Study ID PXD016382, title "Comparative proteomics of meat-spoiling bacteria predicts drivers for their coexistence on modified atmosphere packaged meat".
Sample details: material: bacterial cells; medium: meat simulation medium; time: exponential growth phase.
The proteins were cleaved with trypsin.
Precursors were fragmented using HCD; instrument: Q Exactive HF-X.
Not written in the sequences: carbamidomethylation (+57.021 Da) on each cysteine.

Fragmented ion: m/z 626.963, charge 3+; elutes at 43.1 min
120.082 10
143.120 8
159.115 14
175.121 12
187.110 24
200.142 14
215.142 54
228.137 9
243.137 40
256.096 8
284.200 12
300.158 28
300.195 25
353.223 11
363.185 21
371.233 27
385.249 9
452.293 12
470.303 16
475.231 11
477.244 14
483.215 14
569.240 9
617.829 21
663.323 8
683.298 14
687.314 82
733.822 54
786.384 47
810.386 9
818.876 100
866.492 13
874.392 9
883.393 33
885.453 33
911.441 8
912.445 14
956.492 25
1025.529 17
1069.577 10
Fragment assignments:
175.121 y1
363.185 y3
483.215 y8++
569.240 y10++
683.298 y12++
733.822 y13++
818.876 y15++
883.393 y16++
243.137 b2
300.158 b3
874.392 y16-H2O++
215.142 a2
Leading candidate: IEGITDLGDESDRDGMR
ID confidence: near certain, 99%
Modified residues: none | Formula: C74H123N23O32S | Calculated monoisotopic mass: 1877.8425 Da | Share of listed intensity explained: 43% | Bond coverage: 9 of 16 | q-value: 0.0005 | Organism: Carnobacterium maltaromaticum